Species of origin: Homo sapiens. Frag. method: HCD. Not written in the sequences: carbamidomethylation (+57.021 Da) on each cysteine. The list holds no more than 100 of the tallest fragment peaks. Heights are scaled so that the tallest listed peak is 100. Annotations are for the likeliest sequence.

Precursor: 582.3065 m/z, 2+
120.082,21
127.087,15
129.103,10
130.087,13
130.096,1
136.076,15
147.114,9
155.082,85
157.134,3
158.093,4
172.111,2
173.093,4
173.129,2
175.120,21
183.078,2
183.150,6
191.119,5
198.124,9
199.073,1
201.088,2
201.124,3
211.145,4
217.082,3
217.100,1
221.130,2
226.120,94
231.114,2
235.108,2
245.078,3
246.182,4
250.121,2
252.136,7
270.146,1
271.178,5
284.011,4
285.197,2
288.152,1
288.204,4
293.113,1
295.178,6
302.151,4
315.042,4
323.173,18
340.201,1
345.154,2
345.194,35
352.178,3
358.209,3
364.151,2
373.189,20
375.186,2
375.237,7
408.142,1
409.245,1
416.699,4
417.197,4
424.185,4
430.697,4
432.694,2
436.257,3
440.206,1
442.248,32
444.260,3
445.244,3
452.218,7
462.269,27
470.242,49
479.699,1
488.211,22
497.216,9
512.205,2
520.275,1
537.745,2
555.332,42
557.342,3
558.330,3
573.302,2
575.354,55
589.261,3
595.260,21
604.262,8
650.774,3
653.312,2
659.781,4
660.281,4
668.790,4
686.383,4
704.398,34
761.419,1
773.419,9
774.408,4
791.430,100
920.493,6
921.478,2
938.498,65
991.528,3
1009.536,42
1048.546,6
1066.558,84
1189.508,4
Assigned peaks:
* 120.082 = imm(F)
* 127.087 = a_2
* 155.082 = b_2
* 158.093 = y_1-NH3
* 173.129 = LS-CO internal
* 175.120 = y_1
* 198.124 = a_3
* 199.073 = SE-H2O internal
* 201.124 = LS internal
* 217.082 = SE internal
* 217.100 = FS-H2O internal
* 226.120 = b_3
* 235.108 = FS internal
* 271.178 = y_2-NH3
* 288.204 = y_2
* 345.194 = a_4
* 358.209 = y_3-NH3
* 364.151 = FSE internal
* 373.189 = b_4
* 375.237 = y_3
* 444.260 = y_4-H2O
* 445.244 = y_4-NH3
* 462.269 = y_4
* 557.342 = y_5-H2O
* 558.330 = y_5-NH3
* 573.302 = precursor-H2O++
* 575.354 = y_5
* 589.261 = b_6
* 686.383 = y_6-H2O
* 704.398 = y_6
* 773.419 = y_7-H2O
* 774.408 = y_7-NH3
* 791.430 = y_7
* 920.493 = y_8-H2O
* 921.478 = y_8-NH3
* 938.498 = y_8
* 991.528 = y_9-H2O
* 1009.536 = y_9
* 1048.546 = y_10-H2O
* 1066.558 = y_10
Top hit: PGAFSELSSLR
Conf.: high
Modifications: none
Elemental formula: C51H82N14O17
Mass error: +0.2 ppm
Intensity explained: 67%
Bond coverage: 10 of 10
Protein: Podocan (PODN, Q7Z5L7)
Taxon: Homo sapiens
Neutral mass: 1162.598 Da